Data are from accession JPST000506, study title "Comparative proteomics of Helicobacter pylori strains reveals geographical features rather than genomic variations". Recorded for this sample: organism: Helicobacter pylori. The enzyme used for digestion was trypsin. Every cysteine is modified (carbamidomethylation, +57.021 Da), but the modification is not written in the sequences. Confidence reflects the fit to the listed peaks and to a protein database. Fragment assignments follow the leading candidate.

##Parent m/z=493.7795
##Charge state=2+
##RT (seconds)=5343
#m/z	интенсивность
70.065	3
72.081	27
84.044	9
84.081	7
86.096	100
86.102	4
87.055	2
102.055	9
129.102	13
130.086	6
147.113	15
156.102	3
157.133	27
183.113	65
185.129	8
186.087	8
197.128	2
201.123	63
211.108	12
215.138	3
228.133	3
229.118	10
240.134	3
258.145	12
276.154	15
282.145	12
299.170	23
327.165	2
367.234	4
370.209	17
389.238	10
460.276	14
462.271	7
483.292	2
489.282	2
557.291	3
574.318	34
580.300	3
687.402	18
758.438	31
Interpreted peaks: 147.11 [y1], 276.15 [y2], 389.24 [y3], 460.28 [y4], 574.32 [y5], 687.40 [y6], 758.44 [y7], 229.12 [b2], 129.10 [y1-H2O], 130.09 [y1-NH3], 258.15 [y2-H2O], 557.29 [y5-NH3], 211.11 [b2-H2O], 282.15 [b3-H2O], 102.06 [a1], 201.12 [a2], 157.13 [AL-CO internal], 185.13 [AL internal], 186.09 [NA internal], 228.13 [LN internal], 299.17 [ALN internal], 370.21 [ALNA internal], 72.08 [imm(V)], 84.04 [imm(E-H2O)], 84.08 [imm(K-NH3)], 86.10 [imm(L/I)], 87.06 [imm(N)]
First choice: EVALNAIEK [99%]
Modifications: none | Precursor error: +0.0 ppm | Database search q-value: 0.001